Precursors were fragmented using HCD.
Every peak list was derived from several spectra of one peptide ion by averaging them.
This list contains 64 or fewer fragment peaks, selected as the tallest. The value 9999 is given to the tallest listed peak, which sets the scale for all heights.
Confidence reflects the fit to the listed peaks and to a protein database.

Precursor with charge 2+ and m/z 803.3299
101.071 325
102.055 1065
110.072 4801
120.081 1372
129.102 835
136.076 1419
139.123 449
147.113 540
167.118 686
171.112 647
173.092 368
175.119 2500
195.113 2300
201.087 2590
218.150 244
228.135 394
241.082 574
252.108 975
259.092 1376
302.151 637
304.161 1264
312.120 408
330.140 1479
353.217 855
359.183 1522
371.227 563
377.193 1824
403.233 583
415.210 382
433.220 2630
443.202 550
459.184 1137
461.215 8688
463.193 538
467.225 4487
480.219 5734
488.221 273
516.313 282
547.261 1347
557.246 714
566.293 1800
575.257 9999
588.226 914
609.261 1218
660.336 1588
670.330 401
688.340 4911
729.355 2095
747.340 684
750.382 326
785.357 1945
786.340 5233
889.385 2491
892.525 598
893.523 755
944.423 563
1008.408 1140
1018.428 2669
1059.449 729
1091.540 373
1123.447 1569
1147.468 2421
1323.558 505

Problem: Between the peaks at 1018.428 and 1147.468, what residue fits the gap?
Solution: Gap: 129.040 | Match: glutamate (E) | Residue mass: 129.043

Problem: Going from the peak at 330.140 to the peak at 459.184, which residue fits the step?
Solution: The gap equals 129.044 and corresponds to glutamate (E), which has a residue mass of 129.043.

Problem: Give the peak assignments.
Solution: [(175.119, "y1"), (304.161, "y2"), (467.225, "y3"), (566.293, "y4"), (729.355, "y5"), (889.385, "y6"), (1018.428, "y7"), (1147.468, "y8"), (330.140, "b3"), (459.184, "b4"), (588.226, "b5"), (302.151, "a3"), (102.055, "imm E"), (120.081, "imm F"), (136.076, "imm Y")]

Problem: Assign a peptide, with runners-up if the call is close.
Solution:
1. Q[-17.0265]FAEEEC[+57.0215]YVYER (secure)

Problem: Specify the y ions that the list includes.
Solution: y1, y2, y3, y4, y5, y6, y7 and y8.

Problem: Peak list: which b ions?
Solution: b3, b4 and b5.

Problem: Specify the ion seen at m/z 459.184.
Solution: Ion b4 is the peak at m/z 459.184: the first 4 residues (QFAE), charge 1+.